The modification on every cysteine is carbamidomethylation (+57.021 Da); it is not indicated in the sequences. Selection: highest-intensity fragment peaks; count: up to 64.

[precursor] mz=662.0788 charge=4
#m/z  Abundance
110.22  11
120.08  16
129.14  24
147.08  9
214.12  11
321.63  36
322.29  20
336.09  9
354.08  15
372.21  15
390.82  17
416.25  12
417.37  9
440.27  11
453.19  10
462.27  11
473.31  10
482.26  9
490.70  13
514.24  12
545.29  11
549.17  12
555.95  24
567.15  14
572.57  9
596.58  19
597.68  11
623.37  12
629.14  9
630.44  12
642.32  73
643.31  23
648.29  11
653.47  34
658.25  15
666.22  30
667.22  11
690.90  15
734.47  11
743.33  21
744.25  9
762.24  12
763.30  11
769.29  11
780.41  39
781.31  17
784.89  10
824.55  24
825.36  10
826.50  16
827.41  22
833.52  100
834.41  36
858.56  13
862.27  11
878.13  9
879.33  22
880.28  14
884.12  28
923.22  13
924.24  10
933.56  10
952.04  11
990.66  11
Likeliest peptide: ESHVNVNVTPTSHEAANDTPEIRK (prob. 99%)
Elemental formula: C110H177N35O41; Calculated monoisotopic mass: 2644.2841 Da; Share of listed intensity explained: 56%; Bonds covered: 15 of 23
Fragment annotation: 833.52 -> y15 2+, 642.32 -> y5, 780.41 -> b7, 321.63 -> y5 2+, 666.22 -> b6, 884.12 -> y16 2+, 643.31 -> y5 M+1, 879.33 -> b8, 743.33 -> y6, 390.82 -> b7 2+, 781.31 -> b7 M+1, 354.08 -> b3, 690.90 -> y12 2+, 567.15 -> b5, 880.28 -> b8 M+1, 490.70 -> b9 2+, 416.25 -> y3, 549.17 -> b5-H2O, 762.24 -> b7-H2O, 952.04 -> b18 2+, 440.27 -> b8 2+, 667.22 -> b6 M+1, 545.29 -> y4, 990.66 -> y18 2+, 734.47 -> y13 2+, 784.89 -> y14 2+, 453.19 -> b4, 933.56 -> y17 2+, 147.08 -> y1, 336.09 -> b3-H2O, 744.25 -> y6 M+1

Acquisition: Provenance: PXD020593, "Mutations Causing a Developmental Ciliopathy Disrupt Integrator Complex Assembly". The study covers Drosophila melanogaster and Homo sapiens. Sample conditions: strain: S2. Protease: trypsin. Spectra from Orbitrap Fusion. Fragments were measured at unit resolution, so match them within 0.5 m/z.